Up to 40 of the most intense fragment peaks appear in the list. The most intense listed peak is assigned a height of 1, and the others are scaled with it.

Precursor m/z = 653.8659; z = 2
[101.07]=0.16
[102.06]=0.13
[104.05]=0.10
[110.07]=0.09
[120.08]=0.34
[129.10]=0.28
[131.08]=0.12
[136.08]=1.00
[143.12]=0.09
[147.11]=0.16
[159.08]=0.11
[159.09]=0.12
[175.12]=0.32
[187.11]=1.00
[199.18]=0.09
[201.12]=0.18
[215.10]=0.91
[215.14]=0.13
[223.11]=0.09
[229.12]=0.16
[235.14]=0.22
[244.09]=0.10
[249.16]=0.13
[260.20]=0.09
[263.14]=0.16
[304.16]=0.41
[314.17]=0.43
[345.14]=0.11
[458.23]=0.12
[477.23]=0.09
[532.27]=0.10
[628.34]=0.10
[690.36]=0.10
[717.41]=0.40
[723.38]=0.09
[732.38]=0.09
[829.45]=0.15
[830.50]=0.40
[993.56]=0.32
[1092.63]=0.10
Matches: {"DVIYVTQDILK": 0.90}
Modified residues: none; Chemical formula: C60H99N13O19; Theoretical neutral mass: 1305.7180 Da; Mass error: -0.6 ppm; Cleavages seen: 4 of 10; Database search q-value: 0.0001
Annotation:
mz,ion
147.11,y_1
260.20,y_2
717.41,y_6
1092.63,y_9
215.10,b_2
129.10,y_1-H2O
187.11,a_2
345.14,int. TQD
458.23,int. TQDI
101.07,imm(Q)
136.08,imm(Y)

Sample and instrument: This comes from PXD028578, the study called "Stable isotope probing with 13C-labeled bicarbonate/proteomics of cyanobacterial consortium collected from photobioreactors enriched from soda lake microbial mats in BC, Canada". Recorded for this sample: organism: cyanobacterial consortium (Candidatus Phormidium alkaliphilum with heterotrophic bacteria); material: cell pellet; treatment: 13C-bicarbonate (2% 13C); setting: stirred photobioreactor, 16:8 h light:dark. The protease used was trypsin. Instrument: Q Exactive; fragmentation: HCD.